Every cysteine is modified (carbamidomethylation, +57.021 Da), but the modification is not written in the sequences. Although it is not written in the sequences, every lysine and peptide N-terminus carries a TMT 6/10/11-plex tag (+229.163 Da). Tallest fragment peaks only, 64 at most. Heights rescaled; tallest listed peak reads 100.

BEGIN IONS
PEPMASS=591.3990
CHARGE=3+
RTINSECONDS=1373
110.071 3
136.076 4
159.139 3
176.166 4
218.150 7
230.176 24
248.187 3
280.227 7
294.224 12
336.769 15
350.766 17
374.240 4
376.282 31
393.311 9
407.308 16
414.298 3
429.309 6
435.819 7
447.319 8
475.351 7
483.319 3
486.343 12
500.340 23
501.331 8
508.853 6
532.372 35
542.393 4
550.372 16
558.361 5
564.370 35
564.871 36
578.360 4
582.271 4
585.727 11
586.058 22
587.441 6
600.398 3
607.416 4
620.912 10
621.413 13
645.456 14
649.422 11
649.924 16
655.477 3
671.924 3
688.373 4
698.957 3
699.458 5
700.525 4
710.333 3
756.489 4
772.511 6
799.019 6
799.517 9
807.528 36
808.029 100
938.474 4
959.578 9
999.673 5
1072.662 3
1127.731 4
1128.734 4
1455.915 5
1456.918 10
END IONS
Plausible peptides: {"KIIGEQLGVK": "99%"}
Modified residues: only the fixed ones | Monoisotopic mass: 1771.1540 Da | Error: +11.9 ppm | Share of listed intensity explained: 50% | Bond coverage: 9 of 9 | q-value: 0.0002 | From protein: Acyl carrier protein (acpP, P0A6B0) | Protein positions: 10-19 | Species: Escherichia coli | Precursor neutral mass: 1771.175 Da | Stretches of unproven order: none
Assigned peaks:
376.282  y1
475.351  y2
532.372  y3
645.456  y4
959.578  y7
1072.662  y8
587.441  b1
294.224  b1 2+
700.525  b2
350.766  b2 2+
407.308  b3 2+
435.819  b4 2+
999.673  b5
500.340  b5 2+
1127.731  b6
564.370  b6 2+
620.912  b7 2+
649.422  b8 2+
698.957  b9 2+
756.489  y5-NH3
585.727  p-NH3 3+
564.871  b6 2+ isotope
586.058  p-NH3 3+ isotope
621.413  b7 2+ isotope
649.924  b8 2+ isotope
1128.734  b6 isotope

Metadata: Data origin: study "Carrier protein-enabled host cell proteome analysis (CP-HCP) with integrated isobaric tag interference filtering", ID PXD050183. The sample under study is from Escherichia coli. Experimental condition: strain: DH5-alpha; material: cell lysate digest; medium: LB broth. The peptides come from proteins digested with trypsin. The peptide ions were fragmented by HCD; the mass spectrometer was Orbitrap Fusion.